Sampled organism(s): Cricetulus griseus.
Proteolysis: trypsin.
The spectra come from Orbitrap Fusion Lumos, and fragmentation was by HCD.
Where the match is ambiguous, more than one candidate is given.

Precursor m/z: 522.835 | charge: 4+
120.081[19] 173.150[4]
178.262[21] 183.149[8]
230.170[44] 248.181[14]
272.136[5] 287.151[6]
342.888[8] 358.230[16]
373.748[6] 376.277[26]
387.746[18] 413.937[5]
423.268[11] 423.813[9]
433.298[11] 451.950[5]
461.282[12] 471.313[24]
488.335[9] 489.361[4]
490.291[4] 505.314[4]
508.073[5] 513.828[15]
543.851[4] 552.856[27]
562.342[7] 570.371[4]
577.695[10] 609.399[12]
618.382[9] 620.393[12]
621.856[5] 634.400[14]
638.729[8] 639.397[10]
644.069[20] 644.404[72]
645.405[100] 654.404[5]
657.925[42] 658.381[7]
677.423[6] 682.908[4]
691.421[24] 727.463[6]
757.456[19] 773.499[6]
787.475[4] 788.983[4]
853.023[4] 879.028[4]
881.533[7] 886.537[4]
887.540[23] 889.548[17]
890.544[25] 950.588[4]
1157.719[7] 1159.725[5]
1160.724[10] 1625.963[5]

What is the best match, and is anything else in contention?
1. (tmt)-QLFRPIEELK(tmt)K(tmt), very high, 99%

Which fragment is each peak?
m/z 376.277: y1
m/z 423.813: y3++
m/z 488.335: y4++
m/z 552.856: y5++
m/z 609.399: y6++
m/z 657.925: y7++
m/z 358.230: b1
m/z 471.313: b2
m/z 618.382: b3
m/z 387.746: b4++
m/z 621.856: b8++
m/z 543.851: y5-H2O++
m/z 727.463: y8-NH3++
m/z 757.456: b4-NH3
m/z 120.081: F immonium
m/z 230.170: whole tag